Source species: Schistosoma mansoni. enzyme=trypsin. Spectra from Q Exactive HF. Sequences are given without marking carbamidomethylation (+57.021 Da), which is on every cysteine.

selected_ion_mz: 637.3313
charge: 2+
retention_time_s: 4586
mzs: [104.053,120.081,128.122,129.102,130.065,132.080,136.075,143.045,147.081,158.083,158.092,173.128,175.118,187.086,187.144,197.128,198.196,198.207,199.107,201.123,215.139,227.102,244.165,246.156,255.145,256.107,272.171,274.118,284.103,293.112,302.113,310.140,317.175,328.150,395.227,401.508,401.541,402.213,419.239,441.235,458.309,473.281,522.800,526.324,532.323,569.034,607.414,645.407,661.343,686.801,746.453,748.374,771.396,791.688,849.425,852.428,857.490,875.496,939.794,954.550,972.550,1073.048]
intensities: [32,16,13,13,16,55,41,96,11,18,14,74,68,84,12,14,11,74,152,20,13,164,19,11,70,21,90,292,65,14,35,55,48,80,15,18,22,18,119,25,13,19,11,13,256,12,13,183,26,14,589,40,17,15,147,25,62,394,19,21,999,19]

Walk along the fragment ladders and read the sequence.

For precursor m/z 637.3313 and charge 2+: neutral mass 1272.648 Da.

Beginning at water plus a proton (19.018), read the y ions from the C-terminus:
y1 175.118: +156.100 = R
y2 272.171: +97.053 = P
y3 419.239: +147.068 = F
y4 532.323: +113.084 = L/I
y5 645.407: +113.084 = L/I
y6 746.453: +101.046 = T
y7 875.496: +129.043 = E
y8 972.550: +97.054 = P
MH+ exceeds the last y ion by 301.11, corresponding to a gap that may be D + W (this step gives no order)

That gives [301.11 Da]PETLLFPR; these steps do not settle the rest. L is written for L/I.

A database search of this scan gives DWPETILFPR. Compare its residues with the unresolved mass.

301.11: DW, 301.106 by calculation
The peptide's calculated mass is 1272.650 Da.

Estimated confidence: 0.99
Peak identities: 120.081 F immonium, 158.092 y1-NH3, 175.118 y1, 187.144 internal-TI-CO, 197.128 internal-TI-H2O, 199.107 internal-PE-CO, 215.139 internal-TI, 227.102 internal-PE, 255.145 y2-NH3, 272.171 y2, 274.118 a2, 284.103 b2-H2O, 302.113 b2, 310.140 internal-PET-H2O, 328.150 internal-PET, 402.213 y3-NH3, 419.239 y3, 441.235 internal-PETI, 532.323 y4, 645.407 y5, 746.453 y6, 857.490 y7-H2O, 875.496 y7, 972.550 y8
Probable co-eluting peptide: TVEMLQNMITSGMNIAR, charge 3, m/z 636.98; its peaks: 201.123 b2, 246.156 y2, 473.281 y4, 661.343 y6, 748.374 y7, 849.425 y8